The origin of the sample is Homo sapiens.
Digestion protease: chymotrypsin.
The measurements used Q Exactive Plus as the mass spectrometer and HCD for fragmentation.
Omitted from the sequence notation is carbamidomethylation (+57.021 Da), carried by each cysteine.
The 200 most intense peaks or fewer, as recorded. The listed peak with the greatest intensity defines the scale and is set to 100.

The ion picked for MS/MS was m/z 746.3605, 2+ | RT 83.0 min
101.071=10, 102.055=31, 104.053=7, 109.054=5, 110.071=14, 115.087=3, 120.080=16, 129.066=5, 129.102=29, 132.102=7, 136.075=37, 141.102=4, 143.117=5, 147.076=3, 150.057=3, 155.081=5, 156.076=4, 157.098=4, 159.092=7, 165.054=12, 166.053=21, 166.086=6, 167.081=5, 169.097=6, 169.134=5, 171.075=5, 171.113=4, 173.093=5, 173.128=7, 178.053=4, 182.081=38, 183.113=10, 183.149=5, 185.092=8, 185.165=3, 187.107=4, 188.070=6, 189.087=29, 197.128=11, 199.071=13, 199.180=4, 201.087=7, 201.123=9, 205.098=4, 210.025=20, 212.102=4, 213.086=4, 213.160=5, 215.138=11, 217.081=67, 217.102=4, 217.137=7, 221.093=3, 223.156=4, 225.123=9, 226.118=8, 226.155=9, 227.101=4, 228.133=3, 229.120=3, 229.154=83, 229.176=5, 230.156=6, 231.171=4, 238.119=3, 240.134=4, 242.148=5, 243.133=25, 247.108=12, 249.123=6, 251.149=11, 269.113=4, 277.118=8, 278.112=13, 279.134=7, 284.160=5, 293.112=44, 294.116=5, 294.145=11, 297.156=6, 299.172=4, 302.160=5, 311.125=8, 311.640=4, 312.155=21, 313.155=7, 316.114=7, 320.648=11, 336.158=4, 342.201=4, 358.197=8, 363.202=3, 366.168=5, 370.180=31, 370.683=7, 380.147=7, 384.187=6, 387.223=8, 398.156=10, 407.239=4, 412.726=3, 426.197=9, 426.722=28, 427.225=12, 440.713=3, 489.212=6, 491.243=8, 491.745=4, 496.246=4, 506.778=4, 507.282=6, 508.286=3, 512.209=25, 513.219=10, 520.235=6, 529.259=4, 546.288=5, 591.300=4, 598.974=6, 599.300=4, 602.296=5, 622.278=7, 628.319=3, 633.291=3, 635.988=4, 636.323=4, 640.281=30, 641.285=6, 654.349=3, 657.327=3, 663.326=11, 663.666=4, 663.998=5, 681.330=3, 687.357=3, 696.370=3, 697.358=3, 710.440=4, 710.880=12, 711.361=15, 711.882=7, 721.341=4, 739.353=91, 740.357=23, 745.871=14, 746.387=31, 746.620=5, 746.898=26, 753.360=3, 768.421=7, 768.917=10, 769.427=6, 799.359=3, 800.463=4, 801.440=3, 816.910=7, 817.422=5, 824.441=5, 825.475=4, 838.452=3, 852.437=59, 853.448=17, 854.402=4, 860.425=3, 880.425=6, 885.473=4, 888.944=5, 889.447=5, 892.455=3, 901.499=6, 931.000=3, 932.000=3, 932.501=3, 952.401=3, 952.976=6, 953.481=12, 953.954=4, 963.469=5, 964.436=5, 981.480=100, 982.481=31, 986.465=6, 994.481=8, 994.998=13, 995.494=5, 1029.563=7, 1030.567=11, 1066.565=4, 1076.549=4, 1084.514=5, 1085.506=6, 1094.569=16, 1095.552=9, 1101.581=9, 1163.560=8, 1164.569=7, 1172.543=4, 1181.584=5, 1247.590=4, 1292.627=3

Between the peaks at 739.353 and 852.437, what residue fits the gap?
For a gap of 113.084, the match is leucine or isoleucine (L/I), with residue mass 113.084.

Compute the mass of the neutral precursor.
1490.706 Da, obtained as 2 × (m/z − 1.00728).

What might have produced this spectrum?
HLCTQVIEISEY (99%)

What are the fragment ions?
  101.071 immonium Q
  102.055 immonium E
  110.071 immonium H
  136.075 immonium Y
  182.081 y_1
  223.156 a_2
  251.149 b_2
  293.112 y_2-H2O
  294.116 y_2-H2O isotope
  311.125 y_2
  342.201 int VIE
  370.180 b_6++
  370.683 b_6++ isotope
  380.147 y_3-H2O
  398.156 y_3
  426.722 b_7++
  427.225 b_7++ isotope
  489.212 int CTQV
  491.243 b_8++
  491.745 b_8++ isotope
  591.300 b_10++
  622.278 b_5-H2O
  640.281 b_5
  641.285 b_5 isotope
  711.361 a_6
  721.341 b_6-H2O
  739.353 b_6
  740.357 b_6 isotope
  753.360 y_6
  824.441 a_7
  852.437 b_7
  853.448 b_7 isotope
  953.481 a_8
  963.469 b_8-H2O
  981.480 b_8
  982.481 b_8 isotope
  1066.565 a_9
  1076.549 b_9-H2O
  1094.569 b_9
  1292.627 b_11-H2O

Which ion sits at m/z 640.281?
Assignment for m/z 640.281: b_5, i.e. the first 5 residues (HLCTQ), charge 1+.

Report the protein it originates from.
Nucleolar protein 58 (NOP58, Q9Y2X3), residues 256 to 267.

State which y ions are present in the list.
y1, y2, y3 and y6.